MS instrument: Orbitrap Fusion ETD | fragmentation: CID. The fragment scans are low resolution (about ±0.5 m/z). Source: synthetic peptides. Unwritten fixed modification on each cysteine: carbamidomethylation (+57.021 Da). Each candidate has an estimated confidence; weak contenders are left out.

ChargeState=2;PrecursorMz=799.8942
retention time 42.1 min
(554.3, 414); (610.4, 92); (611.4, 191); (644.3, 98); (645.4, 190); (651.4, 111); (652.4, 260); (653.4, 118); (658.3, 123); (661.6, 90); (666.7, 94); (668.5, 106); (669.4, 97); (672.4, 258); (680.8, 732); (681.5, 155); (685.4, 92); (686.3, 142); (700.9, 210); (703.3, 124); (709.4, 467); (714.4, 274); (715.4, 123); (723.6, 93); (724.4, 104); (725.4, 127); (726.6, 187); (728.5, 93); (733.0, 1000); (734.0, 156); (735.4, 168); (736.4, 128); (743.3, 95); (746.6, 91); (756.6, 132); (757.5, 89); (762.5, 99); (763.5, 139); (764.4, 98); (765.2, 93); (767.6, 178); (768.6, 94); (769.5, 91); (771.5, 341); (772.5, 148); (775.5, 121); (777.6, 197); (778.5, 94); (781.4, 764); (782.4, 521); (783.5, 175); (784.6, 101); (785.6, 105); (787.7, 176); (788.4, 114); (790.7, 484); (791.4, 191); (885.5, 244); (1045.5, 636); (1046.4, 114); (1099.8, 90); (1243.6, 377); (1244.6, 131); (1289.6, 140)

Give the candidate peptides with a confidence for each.
NLQPRIYCPFAGY (almost certain)

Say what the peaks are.
554.3: y5, 680.8: b11++, 686.3: y11++, 709.4: b12++, 714.4: y6, 715.4: y6 13C, 790.7: prec-H2O++, 885.5: b7, 1045.5: b8, 1046.4: b8 13C, 1243.6: y10, 1244.6: y10 13C, 1289.6: b10

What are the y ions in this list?
y5, y6, y10 and y11.

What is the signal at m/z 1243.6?
m/z 1243.6 corresponds to y10, i.e. the last 10 residues (PRIYCPFAGY), charge 1+.

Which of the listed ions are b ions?
b7, b8, b10, b11 and b12.